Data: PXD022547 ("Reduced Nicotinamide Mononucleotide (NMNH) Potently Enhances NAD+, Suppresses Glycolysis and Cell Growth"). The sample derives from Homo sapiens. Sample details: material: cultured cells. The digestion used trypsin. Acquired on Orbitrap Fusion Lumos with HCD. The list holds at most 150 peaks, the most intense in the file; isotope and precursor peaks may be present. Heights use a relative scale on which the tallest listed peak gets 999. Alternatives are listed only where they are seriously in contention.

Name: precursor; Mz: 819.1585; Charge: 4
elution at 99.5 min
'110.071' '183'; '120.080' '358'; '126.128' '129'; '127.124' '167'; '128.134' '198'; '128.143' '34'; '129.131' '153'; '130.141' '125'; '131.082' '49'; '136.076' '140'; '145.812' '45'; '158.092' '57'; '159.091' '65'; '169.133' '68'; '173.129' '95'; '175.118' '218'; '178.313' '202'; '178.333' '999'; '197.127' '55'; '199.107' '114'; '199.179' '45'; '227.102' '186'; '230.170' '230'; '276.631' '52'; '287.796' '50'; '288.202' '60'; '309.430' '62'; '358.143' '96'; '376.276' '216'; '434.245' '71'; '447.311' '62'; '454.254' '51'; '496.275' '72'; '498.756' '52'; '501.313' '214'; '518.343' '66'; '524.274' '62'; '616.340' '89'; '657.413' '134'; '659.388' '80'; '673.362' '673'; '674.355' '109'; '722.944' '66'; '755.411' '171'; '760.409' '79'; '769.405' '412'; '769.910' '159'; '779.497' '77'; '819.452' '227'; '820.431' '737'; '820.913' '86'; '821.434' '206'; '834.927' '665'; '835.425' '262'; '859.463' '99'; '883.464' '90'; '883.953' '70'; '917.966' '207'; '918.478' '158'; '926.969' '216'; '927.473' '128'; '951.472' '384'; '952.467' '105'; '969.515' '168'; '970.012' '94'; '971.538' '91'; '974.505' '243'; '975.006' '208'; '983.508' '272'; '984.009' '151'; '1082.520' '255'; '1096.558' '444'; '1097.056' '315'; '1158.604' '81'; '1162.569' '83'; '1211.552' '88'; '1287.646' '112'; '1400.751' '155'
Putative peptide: SADVEK[TMT6plex]LADELHMPSLPEMMFGDNVLR
Match probability: 0.99
Modifications: a TMT 6/10/11-plex tag on K6
Elemental formula: C139[13C]4H230N35[15N]O45S3
Monoisotopic mass: 3272.6082 Da
Mass error: -1.0 ppm
Ions assigned: H immonium 110.07, F immonium 120.08, reporter 126.13, reporter 127.12, reporter 128.13, reporter 128.14, reporter 129.13, reporter 130.14, y1-NH3 158.09, y1 175.12, int(PE-CO) 199.11, int(PE) 227.10, tag ion 230.17, y2 288.20, int(PEM) 358.14, y4 501.31, int(PSLPE) 524.27, y5 616.34, int(K[TMT6plex]LAD) 657.41, y6 673.36, b12^2 769.41, b12^2+i 769.91, b13^2 834.93, b13^2+i 835.43, b6 859.46, b15-H2O^2 917.97, b15^2 926.97, b15^2+i 927.47, y8 951.47, y8+i 952.47, b16-H2O^2 974.51, b16-H2O^2+i 975.01, b16^2 983.51, b16^2+i 984.01, y9 1082.52, b18^2 1096.56, b18^2+i 1097.06, y10 1211.55, b11 1400.75